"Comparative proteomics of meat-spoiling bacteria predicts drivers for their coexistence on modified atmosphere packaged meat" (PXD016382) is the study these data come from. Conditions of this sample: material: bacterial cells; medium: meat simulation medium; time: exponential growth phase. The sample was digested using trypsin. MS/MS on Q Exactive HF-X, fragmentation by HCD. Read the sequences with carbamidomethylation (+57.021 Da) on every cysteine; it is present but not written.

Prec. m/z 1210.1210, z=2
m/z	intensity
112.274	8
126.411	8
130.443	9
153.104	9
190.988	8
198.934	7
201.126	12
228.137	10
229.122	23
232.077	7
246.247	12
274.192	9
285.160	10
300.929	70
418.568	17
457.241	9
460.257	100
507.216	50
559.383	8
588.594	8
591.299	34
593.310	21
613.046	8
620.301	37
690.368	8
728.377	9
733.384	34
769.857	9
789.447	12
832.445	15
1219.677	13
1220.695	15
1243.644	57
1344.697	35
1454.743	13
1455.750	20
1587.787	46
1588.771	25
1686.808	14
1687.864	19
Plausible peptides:
* DIYDILVNETPIEDVVMPTSR, high
Monoisotopic mass: 2418.1988 Da | Precursor error: +11.8 ppm | Protein match: Sporulation initiation inhibitor protein Soj (CKN69_02380, A0A2R8A417) | Location: 59-79 | Species: Carnobacterium divergens | Residues the ladder does not order: D1-I2, Y3-D4, N8-E9, P11-V15, P18-R21
Matched peaks:
- 201.126: a2
- 229.122: b2
- 460.257: y4
- 507.216: b4
- 591.299: y5
- 620.301: b5
- 690.368: y6
- 733.384: b6
- 1243.644: y11
- 1344.697: y12
- 1587.787: y14